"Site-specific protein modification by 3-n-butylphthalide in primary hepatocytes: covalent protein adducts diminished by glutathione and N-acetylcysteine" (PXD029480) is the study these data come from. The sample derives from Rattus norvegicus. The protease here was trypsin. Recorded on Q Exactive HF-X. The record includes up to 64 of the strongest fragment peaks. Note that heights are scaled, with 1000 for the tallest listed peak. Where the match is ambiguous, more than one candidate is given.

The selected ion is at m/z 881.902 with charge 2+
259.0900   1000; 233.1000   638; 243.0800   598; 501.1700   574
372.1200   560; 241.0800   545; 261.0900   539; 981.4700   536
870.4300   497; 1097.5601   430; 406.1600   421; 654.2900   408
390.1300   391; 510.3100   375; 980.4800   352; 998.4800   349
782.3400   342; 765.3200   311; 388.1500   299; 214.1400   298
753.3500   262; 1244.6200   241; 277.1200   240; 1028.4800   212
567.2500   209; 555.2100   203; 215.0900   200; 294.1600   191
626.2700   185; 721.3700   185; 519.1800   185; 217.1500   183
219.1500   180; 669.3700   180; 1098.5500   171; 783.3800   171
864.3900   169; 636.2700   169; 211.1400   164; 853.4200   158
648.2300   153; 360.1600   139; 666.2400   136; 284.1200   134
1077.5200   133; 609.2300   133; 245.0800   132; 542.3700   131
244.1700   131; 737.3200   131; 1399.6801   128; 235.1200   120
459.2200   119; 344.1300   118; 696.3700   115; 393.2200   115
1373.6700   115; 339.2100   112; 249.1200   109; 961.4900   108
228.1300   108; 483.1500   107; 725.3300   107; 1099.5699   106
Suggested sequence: EMEEFVQSSGEHGVVV, probability 99%
Chemical formula: C75H115N19O28S; Calculated mass: 1761.7880 Da; Share of listed intensity explained: 60%; Backbone bonds with an ion: 8 of 15; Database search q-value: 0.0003; Taxon: Rattus norvegicus; Specificity: one end was not made by the enzyme
Annotation: 233.1000 = a(2); 241.0800 = internal EE-H2O; 243.0800 = b(2)-H2O; 259.0900 = internal EE; 261.0900 = b(2); 277.1200 = internal EF; 372.1200 = b(3)-H2O; 388.1500 = internal EEF-H2O; 390.1300 = b(3); 406.1600 = internal EEF; 501.1700 = b(4)-H2O; 510.3100 = y(5); 519.1800 = b(4); 648.2300 = b(5)-H2O; 666.2400 = b(5); 696.3700 = y(7); 737.3200 = a(6); 765.3200 = b(6); 870.4300 = y(9); 980.4800 = y(10)-H2O; 981.4700 = y(10)-NH3; 998.4800 = y(10); 1097.5601 = y(11); 1244.6200 = y(12); 1373.6700 = y(13)